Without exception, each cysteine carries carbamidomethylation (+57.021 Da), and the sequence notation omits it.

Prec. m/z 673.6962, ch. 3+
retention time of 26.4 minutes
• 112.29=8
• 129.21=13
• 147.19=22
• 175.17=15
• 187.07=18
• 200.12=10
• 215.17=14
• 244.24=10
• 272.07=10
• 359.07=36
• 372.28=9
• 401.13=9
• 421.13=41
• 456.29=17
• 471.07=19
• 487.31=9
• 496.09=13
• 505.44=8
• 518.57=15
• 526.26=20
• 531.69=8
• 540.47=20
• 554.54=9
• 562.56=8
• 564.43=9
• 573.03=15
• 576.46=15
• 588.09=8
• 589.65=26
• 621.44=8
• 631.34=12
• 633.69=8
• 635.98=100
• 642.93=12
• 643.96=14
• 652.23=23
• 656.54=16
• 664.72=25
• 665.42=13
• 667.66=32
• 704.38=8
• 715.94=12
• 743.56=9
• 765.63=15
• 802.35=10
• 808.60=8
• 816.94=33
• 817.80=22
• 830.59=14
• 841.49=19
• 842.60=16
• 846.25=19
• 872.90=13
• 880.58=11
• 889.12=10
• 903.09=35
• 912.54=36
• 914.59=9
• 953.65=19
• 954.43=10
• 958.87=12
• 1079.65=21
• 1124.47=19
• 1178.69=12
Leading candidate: ITNAGLRESHVHDVTITR
Certainty: high
Modified residues: none
Formula: C85H143N29O28
Monoisotopic mass: 2018.0657 Da
Precursor mass error: +0.5 ppm
Matched intensity: 41%
Backbone bonds with an ion: 10 of 17
Protein match: Inosine-5'-monophosphate dehydrogenase (guaB, A0A1S1P243)
Neutral mass: 2018.067 Da
Order not shown by the fragments: A4-H10, T15-I16
Peak annotations: 175.17 -> y1, 704.38 -> y6, 841.49 -> y7, 421.13 -> y7++, 471.07 -> y8++, 846.25 -> y15++, 903.09 -> y16++, 953.65 -> y17++, 635.98 -> y17+++, 215.17 -> b2, 1079.65 -> b10, 540.47 -> b10++, 1178.69 -> b11, 715.94 -> b13++, 765.63 -> b14++, 872.90 -> b16++, 372.28 -> y3-NH3 or a4, 589.65 -> y5 or b11++, 667.66 -> precursor-H2O+++

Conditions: The biological material was derived from Methylorubrum extorquens PA1. Sample conditions: strain: PA1; material: bacterial cells. Cleaved with trypsin. Precursors were fragmented using HCD; instrument: Orbitrap Fusion. Fragments were measured at unit resolution, so match them within 0.5 m/z.